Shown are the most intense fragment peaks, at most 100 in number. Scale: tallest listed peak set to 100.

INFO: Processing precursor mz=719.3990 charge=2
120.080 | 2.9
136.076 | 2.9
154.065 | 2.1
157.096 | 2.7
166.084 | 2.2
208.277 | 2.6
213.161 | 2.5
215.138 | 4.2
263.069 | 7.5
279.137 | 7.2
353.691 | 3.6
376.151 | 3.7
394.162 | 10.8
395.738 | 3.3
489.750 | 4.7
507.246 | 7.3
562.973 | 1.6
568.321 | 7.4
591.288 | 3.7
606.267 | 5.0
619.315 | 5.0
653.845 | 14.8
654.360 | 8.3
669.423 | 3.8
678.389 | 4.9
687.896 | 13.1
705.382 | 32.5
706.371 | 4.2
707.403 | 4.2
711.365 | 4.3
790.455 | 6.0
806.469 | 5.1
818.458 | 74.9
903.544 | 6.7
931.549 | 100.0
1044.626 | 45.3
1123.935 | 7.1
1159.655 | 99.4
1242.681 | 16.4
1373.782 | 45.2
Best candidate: SPRQVHLLLDM[+15.9949]L
Posterior probability: 0.99
Formula: C63H108N18O18S | Theoretical neutral mass: 1436.7810 Da | Precursor error: +1.7 ppm | Intensity explained: 73% | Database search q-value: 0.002 | Protein match: Autophagy-related protein 2 homolog B (ATG2B, Q96BY7) | Precursor neutral mass: 1436.783 Da | Residues whose order the peaks leave open: S1-V5
Marked peaks: {"279.137": "y2", "394.162": "y3", "507.246": "y4", "568.321": "b5", "705.382": "b6", "818.458": "b7", "931.549": "b8", "1044.626": "b9", "1159.655": "b10", "653.845": "b11(2+)", "215.138": "y2-CH4SO", "376.151": "y3-H2O", "806.469": "y7-CH4SO", "157.096": "a2", "903.544": "a8", "263.069": "int(DM[+15.9949])"}

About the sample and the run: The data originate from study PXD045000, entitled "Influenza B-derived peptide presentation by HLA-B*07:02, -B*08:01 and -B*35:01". Sample species: Homo sapiens. Sample conditions: strain: C1R.B*07:02; material: B-lymphoblastoid cells; genotype: transfected with HLA-B*07:02; treatment: uninfected; extract: HLA class I peptides immunopurified with W6/32 antibody; fraction: pool 5. No enzymatic digestion preceded the measurement of these peptides. Acquisition was done on Q Exactive.